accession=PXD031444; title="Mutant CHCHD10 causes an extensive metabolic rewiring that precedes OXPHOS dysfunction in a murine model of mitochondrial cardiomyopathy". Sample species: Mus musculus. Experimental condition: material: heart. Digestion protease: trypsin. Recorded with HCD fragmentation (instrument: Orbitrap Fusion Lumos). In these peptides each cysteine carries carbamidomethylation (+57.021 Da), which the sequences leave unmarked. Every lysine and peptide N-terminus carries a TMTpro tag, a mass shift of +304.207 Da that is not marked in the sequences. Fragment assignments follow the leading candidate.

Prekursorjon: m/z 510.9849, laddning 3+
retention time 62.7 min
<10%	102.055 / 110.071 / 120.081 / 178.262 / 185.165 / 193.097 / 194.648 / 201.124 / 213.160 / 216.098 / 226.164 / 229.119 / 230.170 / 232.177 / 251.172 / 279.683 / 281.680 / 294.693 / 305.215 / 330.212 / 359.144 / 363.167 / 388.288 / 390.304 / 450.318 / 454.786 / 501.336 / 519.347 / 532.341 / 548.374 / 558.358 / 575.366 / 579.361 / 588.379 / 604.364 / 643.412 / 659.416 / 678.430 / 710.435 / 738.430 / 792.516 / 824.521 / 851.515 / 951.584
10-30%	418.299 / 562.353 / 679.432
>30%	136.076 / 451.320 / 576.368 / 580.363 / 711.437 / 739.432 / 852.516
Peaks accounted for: 102.06 -> imm. E, 136.08 -> imm. Y, 185.17 -> int. IV-CO, 201.12 -> int. VE-CO, 213.16 -> int. IV, 226.16 -> y1 2+, 229.12 -> int. VE, 281.68 -> y2-H2O 2+, 305.22 -> intact tag, 390.30 -> a1, 418.30 -> b1, 451.32 -> y1, 501.34 -> b2-H2O, 519.35 -> b2, 548.37 -> a3, 558.36 -> b3-H2O, 562.35 -> y2-H2O, 576.37 -> b3, 580.36 -> y2, 679.43 -> y3, 711.44 -> a4, 739.43 -> b4, 792.52 -> y4, 824.52 -> a5, 852.52 -> b5, 951.58 -> b6
Putative peptide: LTGYIVEK, 0.35; alternatively ITGYLVEK, 0.30; alternatively ITGYIVEK, 0.30
Leucine and isoleucine cannot be told apart here.